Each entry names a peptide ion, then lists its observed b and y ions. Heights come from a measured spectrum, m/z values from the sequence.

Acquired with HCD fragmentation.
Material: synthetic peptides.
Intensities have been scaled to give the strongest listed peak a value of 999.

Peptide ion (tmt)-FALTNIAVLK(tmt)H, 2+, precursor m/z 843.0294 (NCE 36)
156.08:240 "y1"
377.24:599 "b1"
448.28:799 "b2"
512.33:30 "y7^2"
513.33:609 "y2"
561.36:569 "b3"
626.42:440 "y3"
662.41:280 "b4"
725.49:230 "y4"
765.49:999 "b10^2"
776.45:529 "b5"
796.52:410 "y5"
889.53:440 "b6"
909.61:110 "y6"
960.57:490 "b7"
1023.65:130 "y7"
1059.64:380 "b8"
1124.70:190 "y8"
1172.72:210 "b9"
1237.78:80 "y9"
1308.82:130 "y10"

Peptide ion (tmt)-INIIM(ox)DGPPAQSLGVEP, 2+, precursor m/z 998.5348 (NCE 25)
116.07:140 "y1"
245.11:150 "y2"
514.29:120 "y5"
570.38:120 "b3"
683.47:430 "b4"
830.50:260 "b5"
945.53:480 "b6"
1002.55:999 "b7"
1099.60:170 "b8"
1267.69:529 "b10"
1395.75:470 "b11"
1482.78:190 "b12"
1595.87:120 "b13"
1751.96:110 "b15"

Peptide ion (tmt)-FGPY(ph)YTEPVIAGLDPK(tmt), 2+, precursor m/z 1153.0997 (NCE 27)
376.28:20 "y1"
377.24:80 "b1"
434.26:70 "b2"
473.33:999 "y2"
588.36:40 "y3"
758.46:40 "y5"
829.50:40 "y6"
937.41:10 "b5"
942.58:20 "y7"
1138.70:50 "y9"
1167.50:60 "b7"
1363.62:10 "b9"
1476.70:20 "b10"
1547.74:10 "b11"
1832.87:110 "b14"

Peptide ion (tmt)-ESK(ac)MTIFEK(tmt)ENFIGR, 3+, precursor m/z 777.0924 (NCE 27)
175.12:470 "y1"
232.14:220 "y2"
345.22:120 "y3"
359.21:559 "b1"
424.72:200 "b5^2"
446.24:120 "b2"
492.29:110 "y4"
546.82:999 "y7^2"
606.34:529 "y5"
611.34:190 "y8^2"
616.35:220 "b3"
684.88:370 "y9^2"
735.38:230 "y6"
741.42:210 "y10^2"
747.39:190 "b4"
791.94:150 "y11^2"
797.95:340 "b9^2"
848.44:220 "b5"
857.46:240 "y12^2"
862.47:739 "b10^2"
919.49:270 "b11^2"
942.52:100 "y13^2"
961.52:150 "b6"
986.03:519 "y14^2"
993.03:390 "b12^2"
1049.57:360 "b13^2"
1078.08:400 "b14^2"
1237.63:140 "b8"

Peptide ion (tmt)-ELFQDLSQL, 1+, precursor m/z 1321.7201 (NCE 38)
359.21:939 "b1"
472.30:659 "b2"
619.37:420 "b3"
747.42:200 "b4"
862.45:999 "b5"
975.53:120 "b6"
1062.57:70 "b7"
1190.63:20 "b8"

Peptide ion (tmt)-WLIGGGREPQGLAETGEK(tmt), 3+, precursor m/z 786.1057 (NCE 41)
376.28:759 "y1"
416.25:999 "b1"
485.30:200 "b7^2"
505.32:130 "y2"
529.33:699 "b2"
562.34:380 "y3"
642.42:360 "b3"
662.37:70 "b10^2"
663.39:400 "y4"
690.88:60 "b11^2"
699.44:110 "b4"
747.42:80 "b12^2"
756.46:60 "b5"
782.94:40 "b13^2"
792.43:180 "y5"
813.48:100 "b6"
829.44:50 "y14^2"
847.46:70 "b14^2"
857.95:130 "y15^2"
863.47:240 "y6"
914.49:200 "y16^2"
971.03:130 "y17^2"
976.55:60 "y7"
1033.57:120 "y8"
1258.68:90 "y10"

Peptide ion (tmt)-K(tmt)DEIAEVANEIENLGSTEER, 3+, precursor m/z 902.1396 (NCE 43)
175.12:230 "y1"
294.22:20 "b1^2"
304.16:190 "y2"
351.73:420 "b2^2"
416.25:569 "b3^2"
433.20:30 "y3"
472.79:280 "b4^2"
508.31:440 "b5^2"
534.25:30 "y4"
572.83:999 "b6^2"
587.43:40 "b1"
621.28:40 "y5"
622.37:260 "b7^2"
657.89:140 "b8^2"
678.31:150 "y6"
702.46:100 "b2"
714.91:80 "b9^2"
779.43:50 "b10^2"
791.39:60 "y7"
831.50:80 "b3"
905.43:90 "y8"
944.58:50 "b4"
1015.62:60 "b5"
1034.47:90 "y9"
1144.66:100 "b6"
1147.56:50 "y10"
1243.73:20 "b7"
1276.60:20 "y11"
1390.64:30 "y12"
1461.68:20 "y13"

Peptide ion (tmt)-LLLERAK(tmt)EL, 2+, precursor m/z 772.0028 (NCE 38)
343.25:999 "b1"
423.27:280 "y5^2"
456.34:549 "b2"
544.34:120 "y7^2"
569.42:370 "b3"
600.88:110 "y8^2"
618.40:230 "y3"
641.93:320 "b7^2"
689.44:470 "y4"
698.46:679 "b4"
706.46:989 "b8^2"
845.54:410 "y5"
854.57:230 "b5"
974.58:240 "y6"
1087.67:300 "y7"
1200.75:500 "y8"

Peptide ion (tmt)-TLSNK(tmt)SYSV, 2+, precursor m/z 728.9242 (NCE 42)
118.09:10 "y1"
205.12:80 "y2"
331.22:999 "b1"
444.30:450 "b2"
501.82:220 "b5^2"
531.33:589 "b3"
545.34:360 "b6^2"
626.87:160 "b7^2"
645.38:230 "b4"
670.38:110 "b8^2"
812.47:130 "y5"
926.51:90 "y6"
1013.55:170 "y7"
1126.63:120 "y8"

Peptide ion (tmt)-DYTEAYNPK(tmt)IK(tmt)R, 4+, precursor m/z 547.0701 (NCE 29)
175.12:230 "y1"
345.20:120 "b1"
367.26:100 "y5^3"
405.28:50 "y6^3"
459.63:40 "y7^3"
483.31:999 "y8^3"
508.26:60 "b2"
526.32:40 "y9^3"
550.39:250 "y5^2"
560.01:60 "y10^3"
607.41:180 "y6^2"
609.31:130 "b3"
614.36:320 "y11^3"
671.05:440 "b11^3"
688.94:140 "y7^2"
724.46:140 "y8^2"
738.35:410 "b4"
788.98:120 "y9^2"
809.39:240 "b5"
839.51:50 "y10^2"
972.45:60 "b6"

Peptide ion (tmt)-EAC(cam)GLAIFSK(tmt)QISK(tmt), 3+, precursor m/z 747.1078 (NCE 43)
359.21:999 "b1"
376.28:509 "y1"
430.25:400 "b2"
463.31:689 "y2"
531.36:60 "y5^2"
574.87:100 "y6^2"
576.39:280 "y3"
590.28:240 "b3"
647.30:470 "b4"
648.41:90 "y7^2"
704.45:210 "y4"
704.95:60 "y8^2"
740.47:60 "y9^2"
760.39:490 "b5"
768.44:100 "b10^2"
825.52:30 "y11^2"
831.42:609 "b6"
889.01:30 "b12^2"
932.52:20 "b13^2"
941.06:50 "y13^2"
944.51:210 "b7"
1061.71:40 "y5"
1091.58:80 "b8"
1148.74:60 "y6"
1178.61:40 "b9"
1295.81:50 "y7"
1408.89:10 "y8"
1479.93:10 "y9"